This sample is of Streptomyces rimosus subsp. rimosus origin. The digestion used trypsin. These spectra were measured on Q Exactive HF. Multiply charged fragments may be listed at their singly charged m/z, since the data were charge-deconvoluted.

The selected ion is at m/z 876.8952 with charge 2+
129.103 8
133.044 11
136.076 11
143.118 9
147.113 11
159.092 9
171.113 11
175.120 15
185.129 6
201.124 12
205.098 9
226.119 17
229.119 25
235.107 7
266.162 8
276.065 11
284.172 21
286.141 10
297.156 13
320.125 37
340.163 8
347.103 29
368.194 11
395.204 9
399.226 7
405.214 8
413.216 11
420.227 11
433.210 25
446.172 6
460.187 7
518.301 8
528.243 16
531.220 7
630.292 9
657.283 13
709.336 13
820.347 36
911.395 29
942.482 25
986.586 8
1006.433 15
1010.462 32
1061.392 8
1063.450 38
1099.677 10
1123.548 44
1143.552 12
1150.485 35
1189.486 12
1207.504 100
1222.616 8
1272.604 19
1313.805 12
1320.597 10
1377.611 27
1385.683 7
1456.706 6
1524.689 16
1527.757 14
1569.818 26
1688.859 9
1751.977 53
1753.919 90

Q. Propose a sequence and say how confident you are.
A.
  IDFGLGSGWYEDEHK 99%

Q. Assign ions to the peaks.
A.
- 129.103: y1-H2O
- 136.076: Imm-Y
- 147.113: y1
- 159.092: Imm-W
- 201.124: a2
- 229.119: b2
- 266.162: y2-H2O
- 284.172: y2
- 320.125: int DFG
- 395.204: y3-H2O
- 405.214: a4
- 413.216: y3
- 433.210: b4
- 528.243: y4
- 657.283: y5
- 820.347: y6
- 1006.433: y7
- 1063.450: y8
- 1150.485: y9
- 1189.486: y10-H2O
- 1207.504: y10
- 1320.597: y11
- 1377.611: y12
- 1524.689: y13